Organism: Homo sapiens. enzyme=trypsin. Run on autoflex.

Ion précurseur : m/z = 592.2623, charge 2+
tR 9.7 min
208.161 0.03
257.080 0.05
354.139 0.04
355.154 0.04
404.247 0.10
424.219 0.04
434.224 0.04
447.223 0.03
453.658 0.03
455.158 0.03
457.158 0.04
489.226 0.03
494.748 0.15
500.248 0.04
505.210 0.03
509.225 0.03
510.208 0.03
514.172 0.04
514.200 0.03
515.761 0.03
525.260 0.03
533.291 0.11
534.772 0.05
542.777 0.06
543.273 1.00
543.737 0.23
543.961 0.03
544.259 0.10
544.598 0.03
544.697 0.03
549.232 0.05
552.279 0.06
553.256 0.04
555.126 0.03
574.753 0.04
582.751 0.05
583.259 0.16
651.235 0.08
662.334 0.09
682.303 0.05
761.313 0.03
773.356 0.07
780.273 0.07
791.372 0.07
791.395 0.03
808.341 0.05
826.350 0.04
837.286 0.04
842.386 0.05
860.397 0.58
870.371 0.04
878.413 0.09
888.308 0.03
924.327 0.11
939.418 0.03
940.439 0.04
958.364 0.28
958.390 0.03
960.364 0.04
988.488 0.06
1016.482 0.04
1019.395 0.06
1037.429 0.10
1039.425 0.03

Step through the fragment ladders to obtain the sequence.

The uncharged mass of the precursor at m/z 592.2623 (2+) is 1182.510 Da.

The y series is read from the C-terminus and starts from water plus a proton (19.018):
y? 404.247: +385.229 = a gap, left open
y? 533.291: +129.044 = E
y? 662.334: +129.043 = E
y? 791.372: +129.038 = E
y? 958.364: +166.992 = S(+79.97)
Remaining mass between the last y ion and MH+: 225.15 = a gap that could be K + P

The b-ion series, read from the N-terminus, with a start of 1.007 (one proton):
b? 651.235: +650.228 = a gap, left open
b? 780.273: +129.038 = E
b? 837.286: +57.013 = G
b? 924.327: +87.041 = S
b? 1037.429: +113.102 = L/I
End of the b ladder to MH+ - H2O: 128.08 = K

Reading, N- to C-terminus: {225.15}S[+79.9663]EEEGSLK (unresolved stretches are given as masses). L stands for leucine or isoleucine, which have the same mass.

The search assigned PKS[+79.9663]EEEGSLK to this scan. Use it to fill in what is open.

Gap 225.15 -> PK (225.148)
Calculated mass 1182.517 Da; observed 1182.510 Da.

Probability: 0.99
Ion assignments: 404.247 is y4 | 533.291 is y5 | 662.334 is y6 | 791.372 is y7 | 958.364 is y8 | 543.737 is y9 2+ | 651.235 is b5 | 780.273 is b6 | 837.286 is b7 | 924.327 is b8 | 1037.429 is b9 | 773.356 is y7-H2O | 860.397 is y8-H3PO4 | 988.488 is y9-H3PO4 | 494.748 is y9-H3PO4 2+ | 424.219 is b4-H3PO4 | 553.256 is b5-H3PO4 | 682.303 is b6-H3PO4 | 826.350 is b8-H3PO4 | 453.658 is b8-H2O 2+ | 939.418 is b9-H3PO4 | 1019.395 is b9-H2O | 510.208 is b9-H2O 2+ | 543.273 is p-H3PO4 2+ | 583.259 is p-H2O 2+ | 555.126 is S[+79.9663]EEE internal